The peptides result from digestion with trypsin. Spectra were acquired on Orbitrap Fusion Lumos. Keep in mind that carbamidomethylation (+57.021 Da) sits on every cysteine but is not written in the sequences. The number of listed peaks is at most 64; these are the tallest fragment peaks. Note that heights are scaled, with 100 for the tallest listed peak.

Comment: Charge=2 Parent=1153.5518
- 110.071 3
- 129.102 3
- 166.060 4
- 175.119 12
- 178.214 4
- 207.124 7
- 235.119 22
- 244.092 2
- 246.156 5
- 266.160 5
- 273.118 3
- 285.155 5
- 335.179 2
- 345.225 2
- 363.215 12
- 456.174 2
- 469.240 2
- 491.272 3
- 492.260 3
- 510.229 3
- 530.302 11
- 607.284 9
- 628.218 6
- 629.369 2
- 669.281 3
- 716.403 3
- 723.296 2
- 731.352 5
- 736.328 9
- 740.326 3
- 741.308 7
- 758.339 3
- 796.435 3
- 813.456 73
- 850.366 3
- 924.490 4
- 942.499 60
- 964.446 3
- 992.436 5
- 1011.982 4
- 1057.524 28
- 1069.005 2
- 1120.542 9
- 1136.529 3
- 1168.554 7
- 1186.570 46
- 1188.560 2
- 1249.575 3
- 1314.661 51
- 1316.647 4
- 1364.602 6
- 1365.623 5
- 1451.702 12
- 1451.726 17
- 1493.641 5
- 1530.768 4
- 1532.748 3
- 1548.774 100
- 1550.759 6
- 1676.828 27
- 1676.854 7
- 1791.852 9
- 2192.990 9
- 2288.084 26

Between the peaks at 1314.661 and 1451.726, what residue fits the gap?
The residue mass of histidine (H) is 137.059, which matches the gap of 137.065.

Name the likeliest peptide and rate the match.
- IGNTEDGAPHKEDEPSVGQVAR: almost certain

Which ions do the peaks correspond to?
ion	m/z
imm. H	110.07
y1	175.12
PH-CO internal	207.12
PH internal	235.12
DGA internal	244.09
y2	246.16
HK internal	266.16
GNT internal	273.12
b3	285.16
y3	345.23
PHK internal	363.22
PSVGQ internal	469.24
HKED internal	510.23
y5	530.30
PHKED internal	607.28
y6	629.37
b7-H2O	669.28
y7	716.40
PHKEDE internal	736.33
b8-H2O	740.33
b8-NH3	741.31
b8	758.34
y8-NH3	796.44
y8	813.46
y9-H2O	924.49
y9	942.50
a10	964.45
b10	992.44
y10	1057.52
b11	1120.54
y11-H2O	1168.55
y11	1186.57
b12	1249.58
y12	1314.66
b13	1364.60
y13	1451.73
b14	1493.64
y14-H2O	1530.77
y14	1548.77
y16	1676.83
y17	1791.85
y21	2192.99

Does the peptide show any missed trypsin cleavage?
1, located after K11.